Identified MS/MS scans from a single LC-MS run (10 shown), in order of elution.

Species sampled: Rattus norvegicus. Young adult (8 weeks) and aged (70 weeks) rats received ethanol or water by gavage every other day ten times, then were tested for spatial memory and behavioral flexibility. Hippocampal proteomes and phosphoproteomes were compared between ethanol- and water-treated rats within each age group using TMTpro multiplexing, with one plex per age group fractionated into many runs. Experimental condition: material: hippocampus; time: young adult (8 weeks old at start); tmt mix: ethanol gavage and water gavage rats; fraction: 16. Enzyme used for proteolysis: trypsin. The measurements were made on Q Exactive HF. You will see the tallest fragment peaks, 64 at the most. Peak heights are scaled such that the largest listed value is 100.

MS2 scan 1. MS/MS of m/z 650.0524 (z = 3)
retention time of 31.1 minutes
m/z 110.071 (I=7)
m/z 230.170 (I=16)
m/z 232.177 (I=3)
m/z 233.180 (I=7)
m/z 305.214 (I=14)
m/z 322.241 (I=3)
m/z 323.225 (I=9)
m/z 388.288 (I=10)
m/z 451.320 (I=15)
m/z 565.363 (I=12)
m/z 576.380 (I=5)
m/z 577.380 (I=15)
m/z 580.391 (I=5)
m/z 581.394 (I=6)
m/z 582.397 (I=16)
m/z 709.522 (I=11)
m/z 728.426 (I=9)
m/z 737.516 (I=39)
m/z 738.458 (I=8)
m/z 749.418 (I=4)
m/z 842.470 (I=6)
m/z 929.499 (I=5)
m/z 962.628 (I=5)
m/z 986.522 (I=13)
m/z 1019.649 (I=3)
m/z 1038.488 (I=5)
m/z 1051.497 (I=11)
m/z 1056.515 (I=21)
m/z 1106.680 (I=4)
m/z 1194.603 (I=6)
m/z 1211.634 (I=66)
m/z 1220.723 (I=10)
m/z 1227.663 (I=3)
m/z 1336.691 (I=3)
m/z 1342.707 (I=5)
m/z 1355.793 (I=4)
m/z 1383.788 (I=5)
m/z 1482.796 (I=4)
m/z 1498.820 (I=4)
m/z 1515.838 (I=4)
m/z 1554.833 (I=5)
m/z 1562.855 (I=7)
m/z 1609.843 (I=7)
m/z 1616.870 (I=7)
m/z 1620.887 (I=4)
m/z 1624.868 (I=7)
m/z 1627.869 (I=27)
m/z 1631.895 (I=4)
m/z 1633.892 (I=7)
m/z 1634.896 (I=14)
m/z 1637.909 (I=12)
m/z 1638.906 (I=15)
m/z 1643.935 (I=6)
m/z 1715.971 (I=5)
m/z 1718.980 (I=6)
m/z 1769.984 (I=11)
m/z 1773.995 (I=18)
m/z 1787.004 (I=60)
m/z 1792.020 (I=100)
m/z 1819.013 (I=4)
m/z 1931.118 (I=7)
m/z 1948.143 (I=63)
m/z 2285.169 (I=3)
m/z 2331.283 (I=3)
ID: (tmtpro)-K(tmtpro)PQGSNYNK(tmtpro)
Reliability: secure, 99%
Precursor error: -0.3 ppm
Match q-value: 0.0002
From protein: PNMA family member 8A (Pnma8a, A0ABK0LV36)
Position in protein: 260-268
Observed mass: 1947.135 Da
Peak assignments: 305.21 cleaved tag, 451.32 y1, 565.36 y2, 709.52 a1, 728.43 y3, 737.52 b1, 749.42 b8^2+, 842.47 y4, 929.50 y5, 962.63 b3, 986.52 y6, 1019.65 b4, 1106.68 b5, 1194.60 y8-17, 1211.63 y8, 1220.72 b6, 1355.79 a7, 1383.79 b7, 1948.14 p

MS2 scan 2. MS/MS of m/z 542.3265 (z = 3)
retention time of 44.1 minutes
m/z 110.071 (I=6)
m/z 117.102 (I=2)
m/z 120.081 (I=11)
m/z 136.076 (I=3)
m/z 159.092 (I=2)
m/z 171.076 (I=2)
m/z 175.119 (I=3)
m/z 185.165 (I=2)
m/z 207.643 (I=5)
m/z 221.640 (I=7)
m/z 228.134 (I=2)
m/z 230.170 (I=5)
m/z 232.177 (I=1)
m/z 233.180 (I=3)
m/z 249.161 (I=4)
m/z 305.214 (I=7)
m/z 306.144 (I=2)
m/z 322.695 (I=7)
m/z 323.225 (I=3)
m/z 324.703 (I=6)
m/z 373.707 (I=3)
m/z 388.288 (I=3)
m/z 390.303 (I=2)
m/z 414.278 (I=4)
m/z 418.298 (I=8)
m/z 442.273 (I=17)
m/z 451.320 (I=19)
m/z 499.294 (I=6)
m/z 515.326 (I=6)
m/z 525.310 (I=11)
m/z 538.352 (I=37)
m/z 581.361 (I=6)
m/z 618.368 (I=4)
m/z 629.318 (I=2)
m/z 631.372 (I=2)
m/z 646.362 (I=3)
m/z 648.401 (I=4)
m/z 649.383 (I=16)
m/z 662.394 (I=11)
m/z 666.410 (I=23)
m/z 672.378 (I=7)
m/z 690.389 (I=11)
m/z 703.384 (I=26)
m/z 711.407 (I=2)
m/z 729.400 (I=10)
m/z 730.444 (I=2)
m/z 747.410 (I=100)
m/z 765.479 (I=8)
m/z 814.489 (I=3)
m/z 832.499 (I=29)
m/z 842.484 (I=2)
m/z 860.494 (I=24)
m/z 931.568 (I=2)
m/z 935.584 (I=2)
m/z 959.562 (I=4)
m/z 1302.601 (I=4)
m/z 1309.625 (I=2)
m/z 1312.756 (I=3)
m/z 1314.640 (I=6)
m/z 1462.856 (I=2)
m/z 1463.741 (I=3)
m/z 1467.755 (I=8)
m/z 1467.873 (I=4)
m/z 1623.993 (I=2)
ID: (tmtpro)-HTFGLVQSK(tmtpro)
Reliability: secure, 99%
Precursor error: -1.0 ppm
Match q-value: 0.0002
From protein: Transmembrane protein 205 (Tmem205, A6JNV8)
Position in protein: 44-52
Observed mass: 1623.958 Da
Peak assignments: 110.07 imm. H, 120.08 imm. F, 221.64 b1^2+, 228.13 VQ internal, 305.21 cleaved tag, 306.14 TFG internal, 324.70 y3-18^2+, 414.28 a1, 442.27 b1, 451.32 y1, 515.33 a2, 525.31 b2-18, 538.35 y2, 648.40 y3-18, 649.38 y3-17, 662.39 a3, 666.41 y3, 672.38 b3-18, 690.39 b3, 729.40 b4-18, 747.41 b4, 765.48 y4, 832.50 a5, 842.48 b5-18, 860.49 b5, 931.57 a6, 935.58 y6, 959.56 b6

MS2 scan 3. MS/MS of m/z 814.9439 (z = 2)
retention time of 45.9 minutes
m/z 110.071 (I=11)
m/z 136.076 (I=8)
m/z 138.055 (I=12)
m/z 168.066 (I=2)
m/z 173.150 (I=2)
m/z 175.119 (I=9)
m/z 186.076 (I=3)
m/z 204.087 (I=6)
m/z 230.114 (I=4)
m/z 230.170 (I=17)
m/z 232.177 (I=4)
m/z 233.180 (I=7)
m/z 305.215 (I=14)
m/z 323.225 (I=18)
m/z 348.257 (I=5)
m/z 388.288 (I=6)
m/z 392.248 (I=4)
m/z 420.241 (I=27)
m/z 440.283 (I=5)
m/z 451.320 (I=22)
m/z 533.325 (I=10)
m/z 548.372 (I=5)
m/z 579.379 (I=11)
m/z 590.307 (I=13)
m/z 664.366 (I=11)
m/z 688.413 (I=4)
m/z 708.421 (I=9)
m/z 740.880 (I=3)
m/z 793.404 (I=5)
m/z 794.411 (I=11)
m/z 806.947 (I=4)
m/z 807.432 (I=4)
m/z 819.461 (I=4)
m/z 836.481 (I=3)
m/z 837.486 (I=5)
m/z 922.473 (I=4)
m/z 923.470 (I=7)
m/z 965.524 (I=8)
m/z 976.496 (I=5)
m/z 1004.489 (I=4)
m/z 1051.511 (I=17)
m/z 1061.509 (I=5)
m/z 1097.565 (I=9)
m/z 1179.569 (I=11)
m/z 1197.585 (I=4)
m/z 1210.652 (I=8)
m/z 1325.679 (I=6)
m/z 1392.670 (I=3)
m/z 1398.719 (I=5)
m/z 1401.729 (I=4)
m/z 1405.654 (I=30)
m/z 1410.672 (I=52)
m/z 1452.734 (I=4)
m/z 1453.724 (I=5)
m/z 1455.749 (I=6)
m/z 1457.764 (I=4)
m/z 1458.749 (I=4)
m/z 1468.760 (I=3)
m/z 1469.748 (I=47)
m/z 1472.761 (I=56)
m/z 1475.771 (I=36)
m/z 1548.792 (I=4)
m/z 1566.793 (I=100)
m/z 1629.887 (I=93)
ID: (tmtpro)-DIMEQEQK(tmtpro)
Reliability: probable, 90%
Precursor error: -0.2 ppm
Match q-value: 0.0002
From protein: Calmodulin-regulated spectrin-associated protein 2 (Camsap2, D4AEC2)
Position in protein: 194-201
Observed mass: 1627.873 Da
Peak assignments: 305.22 cleaved tag, 392.25 a1, 420.24 b1, 451.32 y1, 533.33 b2, 579.38 y2, 664.37 b3, 708.42 y3, 793.40 b4, 819.46 y4-17, 836.48 y4, 965.52 y5

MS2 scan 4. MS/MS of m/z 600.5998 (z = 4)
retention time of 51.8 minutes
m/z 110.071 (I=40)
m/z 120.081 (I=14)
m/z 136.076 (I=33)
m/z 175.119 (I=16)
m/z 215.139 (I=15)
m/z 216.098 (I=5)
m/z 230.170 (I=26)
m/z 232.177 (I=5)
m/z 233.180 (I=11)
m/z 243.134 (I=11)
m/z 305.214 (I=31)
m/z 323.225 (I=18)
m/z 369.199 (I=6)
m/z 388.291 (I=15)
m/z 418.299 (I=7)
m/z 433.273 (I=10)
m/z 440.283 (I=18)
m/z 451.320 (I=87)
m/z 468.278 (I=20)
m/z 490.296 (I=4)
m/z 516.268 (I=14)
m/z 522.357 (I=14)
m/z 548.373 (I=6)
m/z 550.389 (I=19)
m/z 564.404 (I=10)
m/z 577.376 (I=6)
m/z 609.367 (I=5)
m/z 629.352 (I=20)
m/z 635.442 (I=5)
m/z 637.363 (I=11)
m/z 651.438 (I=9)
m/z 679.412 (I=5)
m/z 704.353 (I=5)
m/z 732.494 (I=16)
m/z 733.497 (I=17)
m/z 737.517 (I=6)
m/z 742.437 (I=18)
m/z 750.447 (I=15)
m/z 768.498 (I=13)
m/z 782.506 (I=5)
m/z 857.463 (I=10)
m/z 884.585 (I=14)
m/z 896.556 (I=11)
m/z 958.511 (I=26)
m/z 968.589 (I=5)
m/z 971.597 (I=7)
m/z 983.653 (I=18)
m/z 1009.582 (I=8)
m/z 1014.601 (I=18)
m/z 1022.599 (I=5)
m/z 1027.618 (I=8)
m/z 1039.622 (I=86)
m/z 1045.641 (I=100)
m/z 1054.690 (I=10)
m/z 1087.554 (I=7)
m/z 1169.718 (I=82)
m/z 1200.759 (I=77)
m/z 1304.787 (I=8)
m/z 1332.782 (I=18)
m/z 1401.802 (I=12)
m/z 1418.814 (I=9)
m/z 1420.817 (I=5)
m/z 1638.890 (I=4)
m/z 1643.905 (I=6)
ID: (tmtpro)-K(tmtpro)FVADYSQSNTVK(tmtpro)
Reliability: secure, 99%
Precursor error: +1.0 ppm
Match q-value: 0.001
From protein: Solute carrier family 25 member 44 (Slc25a44, A6J675)
Position in protein: 122-134
Observed mass: 2398.370 Da
Peak assignments: 120.08 imm. F, 136.08 imm. Y, 305.21 cleaved tag, 451.32 y1, 550.39 y2, 651.44 y3, 737.52 b1, 884.59 b2, 983.65 b3, 1054.69 b4, 1169.72 b5, 1304.79 a6, 1332.78 b6, 1401.80 b7-18

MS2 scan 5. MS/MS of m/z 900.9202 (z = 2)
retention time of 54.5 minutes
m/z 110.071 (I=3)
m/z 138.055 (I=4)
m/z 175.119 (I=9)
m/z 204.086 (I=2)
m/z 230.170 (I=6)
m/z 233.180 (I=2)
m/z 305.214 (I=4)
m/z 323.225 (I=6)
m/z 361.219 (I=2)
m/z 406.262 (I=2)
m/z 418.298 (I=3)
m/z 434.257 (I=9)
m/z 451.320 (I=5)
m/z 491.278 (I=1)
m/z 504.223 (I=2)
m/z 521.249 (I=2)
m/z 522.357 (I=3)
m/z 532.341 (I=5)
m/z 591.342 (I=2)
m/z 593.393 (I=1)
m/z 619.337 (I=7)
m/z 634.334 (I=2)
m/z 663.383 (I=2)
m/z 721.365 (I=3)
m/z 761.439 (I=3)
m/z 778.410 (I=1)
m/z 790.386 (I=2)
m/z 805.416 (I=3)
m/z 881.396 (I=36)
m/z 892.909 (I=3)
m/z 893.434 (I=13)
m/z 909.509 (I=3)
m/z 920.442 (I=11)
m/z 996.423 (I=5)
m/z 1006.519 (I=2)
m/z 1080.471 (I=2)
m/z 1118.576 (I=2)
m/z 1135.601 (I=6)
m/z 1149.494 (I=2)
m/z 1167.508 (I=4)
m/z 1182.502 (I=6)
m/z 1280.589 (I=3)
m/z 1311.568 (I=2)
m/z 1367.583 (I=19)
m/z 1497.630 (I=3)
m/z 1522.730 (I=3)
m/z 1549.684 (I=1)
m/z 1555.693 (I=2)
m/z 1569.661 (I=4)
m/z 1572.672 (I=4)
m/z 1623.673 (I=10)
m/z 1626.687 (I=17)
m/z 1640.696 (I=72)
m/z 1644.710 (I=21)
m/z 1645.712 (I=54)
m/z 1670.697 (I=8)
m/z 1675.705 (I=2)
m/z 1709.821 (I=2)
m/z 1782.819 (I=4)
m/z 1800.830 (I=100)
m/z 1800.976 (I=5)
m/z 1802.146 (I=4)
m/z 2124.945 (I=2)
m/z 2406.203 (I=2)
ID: (tmtpro)-EGQWDC(cam)SLC(cam)SVR
Reliability: secure, 99%
Precursor error: +0.2 ppm
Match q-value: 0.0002
From protein: E3 SUMO-protein ligase RanBP2 (Ranbp2, A0A8I5YC36)
Position in protein: 1534-1545
Observed mass: 1799.826 Da
Peak assignments: 175.12 y1, 305.21 cleaved tag, 361.22 y3, 406.26 a1, 434.26 b1, 491.28 b2, 504.22 y4-17, 521.25 y4, 591.34 a3, 619.34 b3, 634.33 y5, 721.37 y6, 805.42 b4, 881.40 y7, 920.44 b5, 996.42 y8, 1080.47 b6, 1149.49 b7-18, 1167.51 b7, 1182.50 y9, 1280.59 b8, 1367.58 y11, 1800.83 p

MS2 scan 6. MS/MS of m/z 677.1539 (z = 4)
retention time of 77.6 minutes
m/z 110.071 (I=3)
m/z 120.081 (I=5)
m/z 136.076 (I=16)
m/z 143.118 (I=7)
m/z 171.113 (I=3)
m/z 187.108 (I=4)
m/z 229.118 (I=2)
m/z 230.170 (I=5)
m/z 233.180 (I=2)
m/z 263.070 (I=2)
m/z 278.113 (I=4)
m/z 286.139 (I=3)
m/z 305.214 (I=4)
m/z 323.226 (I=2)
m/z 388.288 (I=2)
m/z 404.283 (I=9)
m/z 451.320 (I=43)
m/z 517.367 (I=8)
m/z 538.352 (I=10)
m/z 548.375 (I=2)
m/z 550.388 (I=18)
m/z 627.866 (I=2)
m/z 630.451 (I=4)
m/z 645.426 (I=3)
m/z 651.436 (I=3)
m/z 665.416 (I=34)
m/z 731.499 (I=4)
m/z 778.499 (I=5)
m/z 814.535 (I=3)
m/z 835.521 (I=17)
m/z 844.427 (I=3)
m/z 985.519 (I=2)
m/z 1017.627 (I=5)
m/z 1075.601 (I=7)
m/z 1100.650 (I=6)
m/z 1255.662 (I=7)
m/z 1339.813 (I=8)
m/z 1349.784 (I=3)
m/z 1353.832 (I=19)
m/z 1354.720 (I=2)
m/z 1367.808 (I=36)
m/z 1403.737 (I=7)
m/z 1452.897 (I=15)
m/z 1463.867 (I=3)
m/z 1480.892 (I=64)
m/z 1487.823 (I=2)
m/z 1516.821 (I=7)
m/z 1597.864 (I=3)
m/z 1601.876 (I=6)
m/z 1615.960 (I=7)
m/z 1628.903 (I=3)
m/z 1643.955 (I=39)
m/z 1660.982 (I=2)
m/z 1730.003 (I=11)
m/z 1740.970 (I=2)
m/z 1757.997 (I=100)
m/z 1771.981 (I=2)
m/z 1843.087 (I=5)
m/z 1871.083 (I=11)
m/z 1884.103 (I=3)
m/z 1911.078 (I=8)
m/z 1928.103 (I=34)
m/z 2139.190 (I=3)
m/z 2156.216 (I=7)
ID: (tmtpro)-VIQQGNRPGLIYNIGIDVK(tmtpro)
Reliability: secure, 99%
Precursor error: -0.7 ppm
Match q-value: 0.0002
Observed mass: 2704.586 Da
Peak assignments: 136.08 imm. Y, 143.12 GL-28 internal, 171.11 GL internal, 229.12 ID internal, 278.11 YN internal, 286.14 GID internal, 305.21 cleaved tag, 404.28 b1, 451.32 y1, 517.37 b2, 550.39 y2, 627.87 b9^2+, 645.43 b3, 665.42 y3, 778.50 y4, 835.52 y5, 1100.65 b7, 1339.81 a10, 1367.81 b10, 1452.90 a11, 1463.87 b11-17, 1480.89 b11, 1615.96 a12, 1643.96 b12, 1730.00 a13, 1740.97 b13-17, 1758.00 b13, 1843.09 a14, 1871.08 b14, 1911.08 b15-17, 1928.10 b15, 2139.19 b17-17, 2156.22 b17

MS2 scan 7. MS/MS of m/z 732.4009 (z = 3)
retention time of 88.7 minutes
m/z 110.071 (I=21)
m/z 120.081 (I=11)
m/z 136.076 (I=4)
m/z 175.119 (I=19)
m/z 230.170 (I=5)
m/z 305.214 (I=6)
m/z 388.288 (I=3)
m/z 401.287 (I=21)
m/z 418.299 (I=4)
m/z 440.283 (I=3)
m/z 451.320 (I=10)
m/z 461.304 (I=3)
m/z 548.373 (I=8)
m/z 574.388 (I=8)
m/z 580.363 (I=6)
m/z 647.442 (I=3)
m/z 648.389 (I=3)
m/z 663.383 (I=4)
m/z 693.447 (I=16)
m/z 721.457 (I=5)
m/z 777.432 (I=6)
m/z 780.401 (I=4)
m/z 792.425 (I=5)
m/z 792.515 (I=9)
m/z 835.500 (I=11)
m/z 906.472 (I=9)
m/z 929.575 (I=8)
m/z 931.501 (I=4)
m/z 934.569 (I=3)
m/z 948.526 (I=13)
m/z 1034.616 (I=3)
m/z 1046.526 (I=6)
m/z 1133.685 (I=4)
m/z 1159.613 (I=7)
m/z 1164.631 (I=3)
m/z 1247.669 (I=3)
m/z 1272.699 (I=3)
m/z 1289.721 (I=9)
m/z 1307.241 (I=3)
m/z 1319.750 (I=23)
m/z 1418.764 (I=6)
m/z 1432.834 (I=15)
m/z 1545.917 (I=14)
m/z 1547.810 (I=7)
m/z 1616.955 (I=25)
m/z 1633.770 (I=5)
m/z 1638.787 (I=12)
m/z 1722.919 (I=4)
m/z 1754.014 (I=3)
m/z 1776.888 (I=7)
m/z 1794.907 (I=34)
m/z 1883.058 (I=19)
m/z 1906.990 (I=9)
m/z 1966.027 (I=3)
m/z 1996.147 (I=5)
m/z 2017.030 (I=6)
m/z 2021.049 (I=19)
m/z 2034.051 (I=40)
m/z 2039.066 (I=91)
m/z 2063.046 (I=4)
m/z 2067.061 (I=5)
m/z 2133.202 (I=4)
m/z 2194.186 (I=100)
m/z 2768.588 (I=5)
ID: (tmtpro)-LTEEELLDREFDLLR
Reliability: secure, 99%
Precursor error: +0.1 ppm
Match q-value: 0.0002
From protein: non-specific serine/threonine protein kinase (Bmp2k, A0A8I6GK59)
Position in protein: 617-631
Observed mass: 2194.181 Da
Peak assignments: 120.08 imm. F, 175.12 y1, 305.21 cleaved tag, 401.29 y3, 418.30 b1, 648.39 b3, 663.38 y5, 777.43 b4, 792.43 y6, 906.47 b5, 931.50 y7-17, 948.53 y7, 1046.53 y8-17, 1159.61 y9-17, 1247.67 b8, 1272.70 y10-17, 1289.72 y10, 1418.76 y11, 1547.81 y12, 1776.89 b12-18, 1794.91 b12

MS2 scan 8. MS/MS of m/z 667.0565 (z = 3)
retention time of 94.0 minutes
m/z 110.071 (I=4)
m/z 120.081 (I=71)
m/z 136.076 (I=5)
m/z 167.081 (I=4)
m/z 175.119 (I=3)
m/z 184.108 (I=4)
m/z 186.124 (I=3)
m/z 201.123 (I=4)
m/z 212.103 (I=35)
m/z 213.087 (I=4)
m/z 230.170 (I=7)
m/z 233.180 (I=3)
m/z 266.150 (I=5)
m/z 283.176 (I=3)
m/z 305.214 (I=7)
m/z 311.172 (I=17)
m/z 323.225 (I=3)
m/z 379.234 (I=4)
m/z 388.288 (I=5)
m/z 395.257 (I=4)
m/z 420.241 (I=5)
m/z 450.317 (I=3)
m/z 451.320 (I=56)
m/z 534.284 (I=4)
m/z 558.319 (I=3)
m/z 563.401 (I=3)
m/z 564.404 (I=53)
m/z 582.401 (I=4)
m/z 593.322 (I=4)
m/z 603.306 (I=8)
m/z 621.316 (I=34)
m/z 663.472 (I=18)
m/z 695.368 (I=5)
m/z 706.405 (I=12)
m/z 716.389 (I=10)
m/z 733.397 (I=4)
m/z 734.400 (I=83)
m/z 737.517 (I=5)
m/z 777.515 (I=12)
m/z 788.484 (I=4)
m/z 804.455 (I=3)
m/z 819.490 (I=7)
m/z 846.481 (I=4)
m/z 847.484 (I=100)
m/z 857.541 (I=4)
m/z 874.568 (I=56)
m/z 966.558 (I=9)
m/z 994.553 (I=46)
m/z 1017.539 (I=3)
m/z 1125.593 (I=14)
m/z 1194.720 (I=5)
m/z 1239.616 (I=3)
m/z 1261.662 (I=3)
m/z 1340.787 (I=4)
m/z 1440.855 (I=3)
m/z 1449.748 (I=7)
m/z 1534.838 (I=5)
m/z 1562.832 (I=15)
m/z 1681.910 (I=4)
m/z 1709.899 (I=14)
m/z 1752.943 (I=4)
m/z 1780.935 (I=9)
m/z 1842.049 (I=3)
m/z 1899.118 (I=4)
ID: (tmtpro)-DNSLLFMPNVLK(tmtpro)
Reliability: secure, 99%
Precursor error: +0.4 ppm
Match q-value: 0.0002
From protein: FERM and PDZ domain-containing protein 4 (Frmpd4, A0A8I6ALA6)
Position in protein: 196-207
Observed mass: 1998.148 Da
Peak assignments: 120.08 imm. F, 184.11 PN-28 internal, 201.12 SL internal, 212.10 PN internal, 305.21 cleaved tag, 311.17 PNV internal, 420.24 b1, 451.32 y1, 534.28 b2, 564.40 y2, 593.32 a3, 603.31 b3-18, 621.32 b3, 663.47 y3, 706.41 a4, 716.39 b4-18, 734.40 b4, 777.52 y4, 819.49 a5, 847.48 b5, 857.54 y5-17, 874.57 y5, 966.56 a6, 994.55 b6, 1125.59 b7

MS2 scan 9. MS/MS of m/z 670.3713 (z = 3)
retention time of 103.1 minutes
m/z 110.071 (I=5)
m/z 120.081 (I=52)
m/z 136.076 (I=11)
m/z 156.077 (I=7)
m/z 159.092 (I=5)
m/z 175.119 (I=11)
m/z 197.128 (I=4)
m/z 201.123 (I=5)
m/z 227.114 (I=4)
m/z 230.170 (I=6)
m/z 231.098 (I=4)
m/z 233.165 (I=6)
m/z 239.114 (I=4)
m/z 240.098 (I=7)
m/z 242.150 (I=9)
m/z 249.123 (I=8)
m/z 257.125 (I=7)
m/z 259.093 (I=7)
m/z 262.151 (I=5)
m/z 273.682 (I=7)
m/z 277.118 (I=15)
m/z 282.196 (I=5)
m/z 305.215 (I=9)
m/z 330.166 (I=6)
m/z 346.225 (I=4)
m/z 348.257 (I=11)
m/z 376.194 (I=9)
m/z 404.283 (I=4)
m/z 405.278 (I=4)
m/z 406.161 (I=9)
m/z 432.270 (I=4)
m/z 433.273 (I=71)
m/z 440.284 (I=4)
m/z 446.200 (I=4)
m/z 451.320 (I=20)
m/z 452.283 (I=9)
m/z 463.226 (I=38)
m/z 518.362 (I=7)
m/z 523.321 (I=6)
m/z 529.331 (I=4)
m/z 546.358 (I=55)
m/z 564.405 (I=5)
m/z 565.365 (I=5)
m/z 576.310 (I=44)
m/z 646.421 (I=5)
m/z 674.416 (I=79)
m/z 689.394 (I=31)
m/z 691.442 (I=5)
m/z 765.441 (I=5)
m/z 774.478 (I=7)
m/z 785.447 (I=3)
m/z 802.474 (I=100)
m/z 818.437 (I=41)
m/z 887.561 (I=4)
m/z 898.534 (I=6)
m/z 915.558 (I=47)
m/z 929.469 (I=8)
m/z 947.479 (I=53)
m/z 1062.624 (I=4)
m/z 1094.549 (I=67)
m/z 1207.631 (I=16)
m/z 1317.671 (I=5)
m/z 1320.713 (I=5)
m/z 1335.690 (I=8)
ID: (tmtpro)-QIQQLFEEILSNSR
Reliability: secure, 99%
Precursor error: +0.3 ppm
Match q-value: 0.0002
From protein: F-box protein 33 (Fbxo33, A0A8I6ADZ5)
Position in protein: 245-258
Observed mass: 2008.092 Da
Peak assignments: 120.08 imm. F, 175.12 y1, 201.12 LS internal, 231.10 EE-28 internal, 242.15 IQ internal, 249.12 FE-28 internal, 257.13 QQ internal, 259.09 EE internal, 262.15 y2, 277.12 FE internal, 305.22 cleaved tag, 376.19 y3, 405.28 a1, 406.16 FEE internal, 433.27 b1, 446.20 y4-17, 463.23 y4, 518.36 a2, 529.33 b2-17, 546.36 b2, 576.31 y5, 646.42 a3, 674.42 b3, 689.39 y6, 774.48 a4, 785.45 b4-17, 802.47 b4, 818.44 y7, 887.56 a5, 898.53 b5-17, 915.56 b5, 929.47 y8-18, 947.48 y8, 1062.62 b6, 1094.55 y9, 1207.63 y10, 1317.67 y11-18, 1320.71 b8, 1335.69 y11

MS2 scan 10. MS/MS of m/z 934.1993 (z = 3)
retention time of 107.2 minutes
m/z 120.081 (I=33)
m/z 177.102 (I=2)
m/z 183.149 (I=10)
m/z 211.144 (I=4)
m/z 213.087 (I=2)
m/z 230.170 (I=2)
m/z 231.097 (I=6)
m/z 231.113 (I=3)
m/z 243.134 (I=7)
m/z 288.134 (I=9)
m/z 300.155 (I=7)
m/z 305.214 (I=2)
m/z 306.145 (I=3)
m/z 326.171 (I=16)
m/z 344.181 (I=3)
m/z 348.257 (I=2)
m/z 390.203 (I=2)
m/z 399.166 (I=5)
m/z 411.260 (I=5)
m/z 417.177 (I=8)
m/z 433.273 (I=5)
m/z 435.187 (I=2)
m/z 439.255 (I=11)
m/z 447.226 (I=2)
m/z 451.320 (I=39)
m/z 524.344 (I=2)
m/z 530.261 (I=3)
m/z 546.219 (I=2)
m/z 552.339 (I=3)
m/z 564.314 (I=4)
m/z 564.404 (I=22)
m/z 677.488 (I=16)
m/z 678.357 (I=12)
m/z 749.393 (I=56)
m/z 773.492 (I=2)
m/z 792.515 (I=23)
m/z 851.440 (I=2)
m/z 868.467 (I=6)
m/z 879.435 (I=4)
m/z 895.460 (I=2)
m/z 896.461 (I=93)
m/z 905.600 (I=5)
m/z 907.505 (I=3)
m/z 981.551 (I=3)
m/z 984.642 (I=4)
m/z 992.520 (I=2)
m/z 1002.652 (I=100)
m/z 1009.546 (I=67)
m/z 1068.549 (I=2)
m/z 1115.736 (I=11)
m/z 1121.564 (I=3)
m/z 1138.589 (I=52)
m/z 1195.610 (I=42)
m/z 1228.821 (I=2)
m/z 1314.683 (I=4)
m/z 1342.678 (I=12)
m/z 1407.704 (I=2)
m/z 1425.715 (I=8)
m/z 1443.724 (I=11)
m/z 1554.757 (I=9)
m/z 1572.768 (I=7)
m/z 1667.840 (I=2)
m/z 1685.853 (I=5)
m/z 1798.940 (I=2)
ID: (tmtpro)-QMNAFLEGFTELLPIDLIK(tmtpro)
Reliability: secure, 99%
Precursor error: +0.7 ppm
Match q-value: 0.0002
From protein: HECT-type E3 ubiquitin transferase (Nedd4l, A0A0G2JUY1)
Position in protein: 1069-1087
Observed mass: 2799.576 Da
Peak assignments: 120.08 imm. F, 183.15 LP-28 internal, 211.14 LP internal, 213.09 TE-18 internal, 231.10 TE internal, 243.13 LE internal, 288.13 GFT-18 internal, 300.16 LEG internal, 305.21 cleaved tag, 306.15 GFT internal, 326.17 PID internal, 344.18 TEL internal, 390.20 FLE internal, 433.27 b1, 435.19 EGFT internal, 439.26 LPID internal, 447.23 FLEG internal, 451.32 y1, 552.34 PIDLI internal, 564.31 b2, 564.40 y2, 677.49 y3, 678.36 b3, 749.39 b4, 792.52 y4, 868.47 a5, 879.44 b5-17, 896.46 b5, 905.60 y5, 981.55 a6, 984.64 y6-18, 992.52 b6-17, 1002.65 y6, 1009.55 b6, 1115.74 y7, 1121.56 b7-17, 1138.59 b7, 1195.61 b8, 1228.82 y8, 1314.68 a9, 1342.68 b9, 1425.72 b10-18, 1443.72 b10, 1554.76 b11-18, 1572.77 b11, 1667.84 b12-18, 1685.85 b12, 1798.94 b13